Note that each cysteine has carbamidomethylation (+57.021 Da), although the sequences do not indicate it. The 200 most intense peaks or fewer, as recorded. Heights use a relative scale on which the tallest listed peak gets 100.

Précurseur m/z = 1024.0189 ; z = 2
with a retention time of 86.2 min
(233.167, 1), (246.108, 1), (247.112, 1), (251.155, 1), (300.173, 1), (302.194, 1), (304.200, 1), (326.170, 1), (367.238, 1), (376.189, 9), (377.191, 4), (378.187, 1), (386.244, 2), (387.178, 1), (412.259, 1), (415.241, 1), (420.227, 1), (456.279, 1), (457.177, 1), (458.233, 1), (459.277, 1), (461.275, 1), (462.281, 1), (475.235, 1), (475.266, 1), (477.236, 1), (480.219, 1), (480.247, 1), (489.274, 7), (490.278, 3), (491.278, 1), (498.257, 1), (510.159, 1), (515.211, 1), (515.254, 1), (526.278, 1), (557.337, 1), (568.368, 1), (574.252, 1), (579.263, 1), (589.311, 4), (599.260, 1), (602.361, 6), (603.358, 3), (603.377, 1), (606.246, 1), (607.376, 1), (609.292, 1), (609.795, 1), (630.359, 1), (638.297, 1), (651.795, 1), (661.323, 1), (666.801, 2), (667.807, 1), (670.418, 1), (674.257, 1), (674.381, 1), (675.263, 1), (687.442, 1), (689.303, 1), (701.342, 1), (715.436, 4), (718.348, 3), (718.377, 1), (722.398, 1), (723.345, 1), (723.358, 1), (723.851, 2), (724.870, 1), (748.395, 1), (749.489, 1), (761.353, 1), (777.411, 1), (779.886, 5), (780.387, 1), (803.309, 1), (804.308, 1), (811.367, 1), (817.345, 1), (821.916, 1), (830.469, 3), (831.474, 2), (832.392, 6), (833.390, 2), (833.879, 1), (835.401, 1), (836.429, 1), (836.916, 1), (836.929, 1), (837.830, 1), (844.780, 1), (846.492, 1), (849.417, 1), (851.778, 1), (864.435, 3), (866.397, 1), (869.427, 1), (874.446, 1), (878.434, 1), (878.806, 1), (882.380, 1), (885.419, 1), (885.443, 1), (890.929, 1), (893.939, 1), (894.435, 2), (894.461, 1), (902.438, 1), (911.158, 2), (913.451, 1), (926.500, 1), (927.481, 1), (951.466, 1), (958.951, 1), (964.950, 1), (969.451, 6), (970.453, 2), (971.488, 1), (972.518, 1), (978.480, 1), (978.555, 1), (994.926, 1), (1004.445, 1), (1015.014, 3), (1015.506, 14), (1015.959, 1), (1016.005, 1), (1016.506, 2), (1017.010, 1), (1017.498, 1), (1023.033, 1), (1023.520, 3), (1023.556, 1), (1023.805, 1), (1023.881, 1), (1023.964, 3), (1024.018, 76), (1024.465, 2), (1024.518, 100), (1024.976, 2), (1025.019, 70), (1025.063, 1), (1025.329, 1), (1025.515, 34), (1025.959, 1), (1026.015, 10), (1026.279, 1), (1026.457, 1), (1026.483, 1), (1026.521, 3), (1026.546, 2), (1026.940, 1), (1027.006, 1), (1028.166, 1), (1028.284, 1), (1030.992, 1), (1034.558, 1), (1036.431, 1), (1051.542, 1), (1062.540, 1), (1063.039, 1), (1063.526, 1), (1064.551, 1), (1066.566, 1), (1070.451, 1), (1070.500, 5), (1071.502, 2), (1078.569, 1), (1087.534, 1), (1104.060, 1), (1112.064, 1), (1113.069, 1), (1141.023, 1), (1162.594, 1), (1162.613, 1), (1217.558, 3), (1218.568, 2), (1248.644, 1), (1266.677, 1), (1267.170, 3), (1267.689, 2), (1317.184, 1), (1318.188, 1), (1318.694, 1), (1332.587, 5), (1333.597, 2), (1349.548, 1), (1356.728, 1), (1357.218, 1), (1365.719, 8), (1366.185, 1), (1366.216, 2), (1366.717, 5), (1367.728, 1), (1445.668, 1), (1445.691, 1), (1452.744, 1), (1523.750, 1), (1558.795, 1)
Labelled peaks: y4+ (475.266) | y5+ +N (589.311) | y6+ +E (718.348) | y7+ +N (832.392) | y8+ +H (969.451) | y9+ +T (1070.500) | y10+ +F (1217.558) | y10++ (609.292) | y11+ +D (1332.587) | y11++ (666.801) | y12+ +L (1445.691) | y12++ (723.345) | y13+ +L (1558.795) | y13++ (779.886) | y14++ +I (836.429) | y15++ +D (893.939) | b3+ +FLD (376.189) | b4+ +I (489.274) | b5+ +L (602.361) | b6+ +L (715.436) | b7+ +D (830.469) | b9+ +FT (1078.569) | y4-NH3+ (458.233) | y15-NH3++ (885.419) | b14-NH3++ (835.401) | b15-H2O++ (878.434) | a2+ (233.167) | a4+ (461.275) | a6+ (687.442) | p-H2O++ (1015.014) | p-NH3++ (1015.506) | p++ (1024.018) | int LDFT (477.236) | b3+ isotope (377.191) | b4+ isotope (490.278) | b4+ 2nd isotope (491.278) | y10++ isotope (609.795) | y12++ isotope (723.851) | y13++ isotope (780.387) | b7+ isotope (831.474) | y7+ isotope (833.390) | y14++ isotope (836.929) | y15++ isotope (894.435) | y8+ isotope (970.453) | p-NH3++ isotope (1016.005) | p-NH3++ 2nd isotope (1016.506) | p-NH3++ 3rd isotope (1017.010) | p++ isotope (1024.518) | p++ 2nd isotope (1025.019) | p++ 3rd isotope (1025.515) | y9+ isotope (1071.502) | y10+ isotope (1218.568) | y11+ isotope (1333.597)
Proposed peptide: FLDILLDFTHNENNSVR, 99%
Monoisotopic mass: 2046.0171 Da
Precursor error: +3.0 ppm
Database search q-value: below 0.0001
Observed mass: 2046.023 Da
Order not fixed by the main ion series: F1-L2, N14-R17

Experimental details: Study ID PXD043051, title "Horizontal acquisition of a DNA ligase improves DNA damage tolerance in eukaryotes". The sample material stems from Adineta vaga. Experimental condition: material: whole animal soluble protein extract. The proteins underwent trypsin digestion. Which instrument? timsTOF Pro.